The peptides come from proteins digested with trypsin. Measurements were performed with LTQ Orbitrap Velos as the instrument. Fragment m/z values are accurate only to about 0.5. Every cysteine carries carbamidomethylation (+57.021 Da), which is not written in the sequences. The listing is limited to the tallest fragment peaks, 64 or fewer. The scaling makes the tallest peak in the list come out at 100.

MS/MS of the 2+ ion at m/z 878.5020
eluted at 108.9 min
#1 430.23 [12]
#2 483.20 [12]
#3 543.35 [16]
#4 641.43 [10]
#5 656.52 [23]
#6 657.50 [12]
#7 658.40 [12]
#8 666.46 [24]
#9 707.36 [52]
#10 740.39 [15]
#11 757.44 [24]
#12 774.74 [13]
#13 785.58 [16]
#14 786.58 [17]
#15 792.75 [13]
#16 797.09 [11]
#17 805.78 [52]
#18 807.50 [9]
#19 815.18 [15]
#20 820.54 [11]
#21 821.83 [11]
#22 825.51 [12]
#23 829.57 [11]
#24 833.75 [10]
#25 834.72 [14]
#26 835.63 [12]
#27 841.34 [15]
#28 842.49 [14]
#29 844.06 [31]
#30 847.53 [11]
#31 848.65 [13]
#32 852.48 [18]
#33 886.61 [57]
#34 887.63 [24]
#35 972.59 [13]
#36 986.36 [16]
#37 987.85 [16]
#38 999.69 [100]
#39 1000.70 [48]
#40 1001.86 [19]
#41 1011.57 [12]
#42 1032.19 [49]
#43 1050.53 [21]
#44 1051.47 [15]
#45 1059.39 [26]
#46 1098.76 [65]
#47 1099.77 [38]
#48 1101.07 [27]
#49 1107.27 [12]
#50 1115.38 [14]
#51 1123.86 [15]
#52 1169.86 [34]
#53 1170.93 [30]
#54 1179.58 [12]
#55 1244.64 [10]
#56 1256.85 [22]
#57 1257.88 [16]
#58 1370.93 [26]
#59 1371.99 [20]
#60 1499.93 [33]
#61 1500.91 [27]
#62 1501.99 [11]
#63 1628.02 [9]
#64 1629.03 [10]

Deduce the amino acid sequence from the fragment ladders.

Precursor neutral mass is 1754.989 Da (m/z 878.5020, charge state 2+).

y ladder as read from the C-terminus, with water plus a proton (19.018) as the base:
y(n) 430.23: +411.21 = residues left unassigned
y(n) 543.35: +113.12 = L/I
y(n) 656.52: +113.17 = L/I
y(n) 785.58: +129.06 = E
y(n) 886.61: +101.03 = T
y(n) 999.69: +113.08 = L/I
y(n) 1098.76: +99.07 = V
y(n) 1169.86: +71.10 = A
y(n) 1256.85: +86.99 = S
y(n) 1370.93: +114.08 = N
y(n) 1499.93: +129.00 = E
y(n) 1628.02: +128.09 = K/Q
From the final y ion to the full peptide (MH+): 127.98 = K/Q

The b ladder begins at 1.007 (a proton) and is read from the N-terminus:
b(n) 658.40: +657.39 = residues left unassigned
b(n) 757.44: +99.04 = V

Partial sequence: (K/Q)(K/Q)ENSAVLTELL<411.21>. Read L as L or I.

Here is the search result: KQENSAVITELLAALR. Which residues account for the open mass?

411.21 Da is AALR, whose residues add up to 411.259.
Total: 1754.989 Da calculated, 1754.989 Da from the precursor.

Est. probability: 0.99
Peak identities: y9 (999.69) | y10 (1098.76) | y8 (886.61) | y9 13C (1000.70) | y10 13C (1099.77) | y11 (1169.86) | y14 (1499.93) | y11 13C (1170.93) | y14 13C (1500.91) | y13 (1370.93) | y8 13C (887.63) | b7 (757.44) | y6 (656.52) | y12 (1256.85) | y13 13C (1371.99) | b8-H2O (852.48) | y12 13C (1257.88) | y7 (785.58) | y5 (543.35) | b7-NH3 (740.39) | y6 13C (657.50) | y4 (430.23) | b6 (658.40) | b4-NH3 (483.20) | y15 13C (1629.03) | b6-NH3 (641.43) | y15 (1628.02)